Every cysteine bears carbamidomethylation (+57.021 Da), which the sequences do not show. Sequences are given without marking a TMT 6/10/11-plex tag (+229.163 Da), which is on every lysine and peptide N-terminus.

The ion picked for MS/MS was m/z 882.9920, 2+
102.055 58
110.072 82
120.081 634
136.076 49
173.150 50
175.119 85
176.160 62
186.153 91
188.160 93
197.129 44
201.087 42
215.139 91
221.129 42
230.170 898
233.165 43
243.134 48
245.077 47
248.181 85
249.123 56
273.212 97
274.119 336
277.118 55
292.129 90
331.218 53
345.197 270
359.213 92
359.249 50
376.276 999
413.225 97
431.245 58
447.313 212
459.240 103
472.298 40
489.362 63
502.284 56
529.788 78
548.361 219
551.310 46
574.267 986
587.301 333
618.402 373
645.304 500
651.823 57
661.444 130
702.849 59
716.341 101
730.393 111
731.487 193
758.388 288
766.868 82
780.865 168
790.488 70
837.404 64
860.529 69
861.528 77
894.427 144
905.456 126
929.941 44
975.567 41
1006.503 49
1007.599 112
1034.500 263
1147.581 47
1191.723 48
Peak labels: no assignments
Possible peptides: no peptide assigned

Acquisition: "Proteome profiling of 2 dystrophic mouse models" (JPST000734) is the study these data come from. Organism: Mus musculus. Sample details: strain: C57BL/6 background; material: tibialis anterior muscle; health: mixed: healthy and Duchenne muscular dystrophy models; time: 80 weeks of age; multiplexed genotypes: wild type, mdx, mdx52 (3 mice each); fraction: IEF fraction 18. Proteins were proteolysed with trypsin. The peptide ions were fragmented by HCD; the mass spectrometer was Q Exactive.